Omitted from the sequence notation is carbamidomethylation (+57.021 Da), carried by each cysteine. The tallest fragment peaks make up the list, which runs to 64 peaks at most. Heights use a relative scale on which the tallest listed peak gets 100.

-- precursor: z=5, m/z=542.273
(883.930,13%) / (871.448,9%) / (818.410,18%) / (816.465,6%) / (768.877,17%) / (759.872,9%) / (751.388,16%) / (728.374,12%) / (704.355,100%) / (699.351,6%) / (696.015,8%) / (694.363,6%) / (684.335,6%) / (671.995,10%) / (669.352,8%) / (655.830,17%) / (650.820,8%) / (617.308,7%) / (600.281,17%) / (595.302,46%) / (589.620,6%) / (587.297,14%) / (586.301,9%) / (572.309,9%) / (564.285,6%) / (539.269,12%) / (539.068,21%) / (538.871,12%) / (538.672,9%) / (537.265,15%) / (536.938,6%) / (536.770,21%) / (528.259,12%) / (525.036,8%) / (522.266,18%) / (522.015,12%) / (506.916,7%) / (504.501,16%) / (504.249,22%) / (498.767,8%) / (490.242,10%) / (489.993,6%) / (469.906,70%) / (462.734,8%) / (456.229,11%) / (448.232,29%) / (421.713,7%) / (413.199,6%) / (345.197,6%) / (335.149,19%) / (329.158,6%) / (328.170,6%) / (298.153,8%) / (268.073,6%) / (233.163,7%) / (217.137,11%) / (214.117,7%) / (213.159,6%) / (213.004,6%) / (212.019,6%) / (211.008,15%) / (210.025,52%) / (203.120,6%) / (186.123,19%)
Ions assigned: 186.123 int GK, 214.117 int NV, 298.153 y4^2+, 328.170 b3, 335.149 y2, 413.199 b8-NH3^2+, 421.713 b8^2+, 448.232 y3, 456.229 b4, 462.734 b9-NH3^2+, 469.906 y11^3+, 528.259 b10-NH3^2+, 536.770 b10^2+, 537.265 b10^2+ isotope, 538.672 p-H2O^5+, 538.871 p-NH3^5+, 539.068 p-NH3^5+ isotope, 539.269 p-NH3^5+ 2nd isotope, 564.285 b15^3+, 586.301 b11^2+, 587.297 y9^2+, 589.620 y14^3+, 595.302 y4, 600.281 b6, 650.820 b12^2+, 655.830 y10^2+, 671.995 b18^3+, 694.363 y5, 699.351 b13^2+, 704.355 y11^2+, 728.374 b7, 751.388 y6, 759.872 y12-H2O^2+, 768.877 y12^2+, 818.410 y13^2+, 883.930 y14^2+
What it could be: {"RGNQSGKNVMVEPHRHEGVFICR": "confident"}
Mods: only the fixed ones
Calculated mass: 2706.3343 Da
Explained intensity: 68%
Protein match: rRNA 2'-O-methyltransferase fibrillarin (Fbl, P35550)
Species: Mus musculus
Measured neutral mass: 2706.329 Da

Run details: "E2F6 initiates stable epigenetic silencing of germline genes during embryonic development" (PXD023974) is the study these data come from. The analysed material came from Mus musculus. Conditions of this sample: strain: E14TG2a embryonic stem cells; material: nuclear extract; genotype: 3xHA-E2F6 expressing; treatment: anti-HA immunoprecipitation. Instrument = Q Exactive Plus.